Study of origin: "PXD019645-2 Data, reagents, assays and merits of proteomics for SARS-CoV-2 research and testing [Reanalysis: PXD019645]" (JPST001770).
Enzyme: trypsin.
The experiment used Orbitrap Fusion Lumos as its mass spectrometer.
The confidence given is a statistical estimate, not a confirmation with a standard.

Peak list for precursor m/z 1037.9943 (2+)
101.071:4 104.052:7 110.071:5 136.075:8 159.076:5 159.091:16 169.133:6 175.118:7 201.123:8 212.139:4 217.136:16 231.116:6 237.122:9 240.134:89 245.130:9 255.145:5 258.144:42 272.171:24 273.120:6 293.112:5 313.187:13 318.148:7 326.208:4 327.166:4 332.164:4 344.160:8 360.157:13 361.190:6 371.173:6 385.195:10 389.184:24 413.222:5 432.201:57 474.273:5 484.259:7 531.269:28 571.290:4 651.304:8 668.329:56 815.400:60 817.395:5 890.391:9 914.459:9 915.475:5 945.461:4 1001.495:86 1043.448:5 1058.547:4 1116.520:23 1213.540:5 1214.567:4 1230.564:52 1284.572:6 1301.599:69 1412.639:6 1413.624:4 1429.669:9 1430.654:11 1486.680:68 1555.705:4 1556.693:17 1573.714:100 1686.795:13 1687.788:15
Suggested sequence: ASVMLSGQANDSVFHVC[Carbamidomethyl]PR - very high
Monoisotopic mass: 2073.9724 Da
Precursor mass error: +0.8 ppm
Residues whose order the peaks leave open: A1-S2
Fragment matches:
101.07: Q immonium
104.05: M immonium
110.07: H immonium
159.08: b2
175.12: y1
201.12: LS internal
217.14: ML-CO internal
231.12: VM internal
240.13: b3-H2O
245.13: ML internal
255.15: y2-NH3
258.14: b3
272.17: y2
273.12: SGQ internal
318.15: SVM internal
332.16: MLS internal
361.19: a4
371.17: b4-H2O
389.18: b4
432.20: y3
484.26: b5-H2O
531.27: y4
571.29: b6-H2O
651.30: y11 2+
668.33: y5
815.40: y6
914.46: y7
1001.50: y8
1116.52: y9
1213.54: y10-NH3
1230.56: y10
1284.57: y11-NH3
1301.60: y11
1412.64: y12-NH3
1429.67: y12
1486.68: y13
1555.71: y14-H2O
1556.69: y14-NH3
1573.71: y14
1686.80: y15
1687.79: y15 isotope